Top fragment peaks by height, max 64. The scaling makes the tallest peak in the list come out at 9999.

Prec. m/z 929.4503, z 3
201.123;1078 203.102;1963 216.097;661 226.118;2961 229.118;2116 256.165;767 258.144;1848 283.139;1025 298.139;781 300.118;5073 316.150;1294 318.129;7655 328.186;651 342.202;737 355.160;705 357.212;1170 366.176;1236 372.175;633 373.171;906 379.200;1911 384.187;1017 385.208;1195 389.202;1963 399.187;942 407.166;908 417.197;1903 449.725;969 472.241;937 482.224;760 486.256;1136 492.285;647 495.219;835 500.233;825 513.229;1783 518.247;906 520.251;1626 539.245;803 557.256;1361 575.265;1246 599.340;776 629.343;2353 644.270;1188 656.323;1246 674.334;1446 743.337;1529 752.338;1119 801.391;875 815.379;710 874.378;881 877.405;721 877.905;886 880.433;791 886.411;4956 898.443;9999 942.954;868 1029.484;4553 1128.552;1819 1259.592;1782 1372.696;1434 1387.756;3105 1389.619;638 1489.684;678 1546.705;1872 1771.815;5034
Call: TTDVTGVVELPQGTEMVMPGDHITMK (prob. 99%)
Modified residues: none
Chemical formula: C118H196N30O41S3
Calculated monoisotopic mass: 2785.3336 Da
Error: -1.6 ppm
Share of listed intensity explained: 85%
Bond coverage: 18 of 25
From protein: Elongation factor Tu (tuf, A3DJ00)
Residues: 341-366
Species: Acetivibrio thermocellus
Precursor neutral mass: 2785.329 Da
Stretches of unproven order: V8-E9, P11-Q12, T14-E15, G20-D21, T24-K26
Peak identities:
- 898.443: y_8
- 318.129: b_3
- 300.118: b_3-H2O
- 1771.815: y_16
- 886.411: y_16++
- 1029.484: y_9
- 226.118: internal PQ
- 629.343: y_5
- 229.118: internal VE
- 203.102: b_2
- 389.202: a_4
- 379.200: y_3
- 417.197: b_4
- 1546.705: y_14
- 258.144: internal VTG
- 1128.552: y_10
- 513.229: internal PQGTE
- 1259.592: y_11
- 520.251: internal PGDHI
- 674.334: b_7
- 557.256: b_6-H2O
- 316.150: internal TDV
- 656.323: b_7-H2O
- 575.265: b_6
- 366.176: internal DHI
- 385.208: internal GVVE
- 644.270: internal PQGTEM
- 357.212: internal VTGV
- 201.123: internal VT
- 283.139: internal PQG
- 384.187: internal PQGT
- 449.725: y_8++
- 399.187: b_4-H2O
- 407.166: internal PGDH
- 373.171: internal DVTG
- 518.247: b_5
- 877.905: y_16-NH3++
- 801.391: y_7
- 942.954: y_17++
- 500.233: b_5-H2O
- 880.433: y_8-H2O
- 298.139: internal TDV-H2O
- 256.165: internal GVV
- 342.202: internal VEL
- 877.405: y_16-H2O++
- 1489.684: y_13
- 328.186: internal VVE
- 492.285: y_4

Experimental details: Conditions of this sample: organism: SEM1b microbial consortium (Ruminiclostridium thermocellum, Coprothermobacter proteolyticus, Methanothermobacter thermautotrophicus and others); material: cells from culture; medium: spruce cellulose medium; time: 18 h. For digestion, trypsin was used. Fragment spectra were generated by HCD and measured on Q Exactive.